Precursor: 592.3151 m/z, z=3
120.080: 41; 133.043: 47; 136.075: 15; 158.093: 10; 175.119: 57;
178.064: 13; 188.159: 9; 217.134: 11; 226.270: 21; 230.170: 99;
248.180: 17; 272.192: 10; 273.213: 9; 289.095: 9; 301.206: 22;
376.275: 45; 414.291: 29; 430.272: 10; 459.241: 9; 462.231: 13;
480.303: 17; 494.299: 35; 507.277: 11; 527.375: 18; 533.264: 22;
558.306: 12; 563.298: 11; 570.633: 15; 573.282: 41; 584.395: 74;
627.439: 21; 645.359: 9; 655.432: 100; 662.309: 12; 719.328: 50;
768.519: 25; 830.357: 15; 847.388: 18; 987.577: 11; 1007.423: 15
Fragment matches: immonium C(cam) = 133.043 | y1-NH3 = 158.093 | y1 = 175.119 | cleaved tag = 230.170 | a1 = 273.213 | internal C(cam)Q = 289.095 | b1 = 301.206 | b2 = 414.291 | y4 = 462.231 | b3 = 527.375 | y5 = 533.264 | b4 = 584.395 | a5 = 627.439 | b5 = 655.432 | y6 = 662.309 | y7 = 719.328 | b6 = 768.519 | y8-NH3 = 830.357 | y8 = 847.388 | y9 = 1007.423
Sequence: (tmt)-ALLGALC(cam)QGEASAER, probability 99%
Chemical formula: C71[13C]4H128N21[15N]O25S | Observed mass: 1773.923 Da

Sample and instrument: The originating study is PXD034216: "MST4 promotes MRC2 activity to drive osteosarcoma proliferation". Sampled organism(s): Homo sapiens. Sample conditions: strain: SaOS-2; material: osteosarcoma cells; tmt mix: MST4 overexpression and empty vector control, three replicates each. Proteins were proteolysed with trypsin. Fragmentation was carried out by HCD, with Orbitrap Fusion as the instrument.